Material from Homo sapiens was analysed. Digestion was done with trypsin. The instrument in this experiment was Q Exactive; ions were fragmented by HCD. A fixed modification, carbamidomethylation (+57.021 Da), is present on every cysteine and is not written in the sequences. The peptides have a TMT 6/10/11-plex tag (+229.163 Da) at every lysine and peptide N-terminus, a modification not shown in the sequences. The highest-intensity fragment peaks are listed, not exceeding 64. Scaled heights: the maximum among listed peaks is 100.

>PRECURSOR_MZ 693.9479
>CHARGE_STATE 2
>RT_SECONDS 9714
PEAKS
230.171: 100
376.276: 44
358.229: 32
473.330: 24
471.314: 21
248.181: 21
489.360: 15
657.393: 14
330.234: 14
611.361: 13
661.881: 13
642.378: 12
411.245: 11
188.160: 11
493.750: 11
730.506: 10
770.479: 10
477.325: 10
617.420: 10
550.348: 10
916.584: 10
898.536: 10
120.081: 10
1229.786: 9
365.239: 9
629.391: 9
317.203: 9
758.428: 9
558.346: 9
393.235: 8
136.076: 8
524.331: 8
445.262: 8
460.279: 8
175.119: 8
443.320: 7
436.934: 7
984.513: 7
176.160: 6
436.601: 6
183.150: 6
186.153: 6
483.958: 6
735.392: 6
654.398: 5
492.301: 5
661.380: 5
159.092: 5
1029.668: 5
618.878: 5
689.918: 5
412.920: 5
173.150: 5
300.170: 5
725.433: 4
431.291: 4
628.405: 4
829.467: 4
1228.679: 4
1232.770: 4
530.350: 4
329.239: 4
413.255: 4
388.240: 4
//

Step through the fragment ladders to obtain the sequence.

The precursor ion at m/z 693.9479 carries charge 2+, so its neutral mass is 1385.881 Da.

The y ladder begins at 19.018 (water plus a proton) and is read from the C-terminus:
y1 376.276: +357.258 = K(+229.16)
y2 489.360: +113.084 = L/I
y3 617.420: +128.060 = Q
y4 730.506: +113.086 = L/I
y5 916.584: +186.078 = W
y6 1029.668: +113.084 = L/I
From the last y ion to the intact peptide (MH+): 357.22 = Q with the terminal +229.16

Start at 1.007 (a proton) and follow the b series from the N-terminus:
b1 358.229: +357.222 = Q with the terminal +229.16
b2 471.314: +113.085 = L/I
b3 657.393: +186.079 = W
b4 770.479: +113.086 = L/I
b5 898.536: +128.057 = Q
The whole peptide (MH+ - H2O) lies 470.34 above the last b ion, matching a gap, perhaps K(+229.16) + L/I

Match = QLWLQLK, mass (calc.) = 1385.880 Da. Telling L from I takes more than these masses.

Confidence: 0.99
Assigned peaks:
  159.092 immonium W
  230.171 whole tag
  330.234 a1
  358.229 b1
  376.276 y1
  413.255 internal-LWL
  443.320 a2
  471.314 b2
  489.360 y2
  617.420 y3
  657.393 b3
  730.506 y4
  770.479 b4
  898.536 b5
  916.584 y5
  1029.668 y6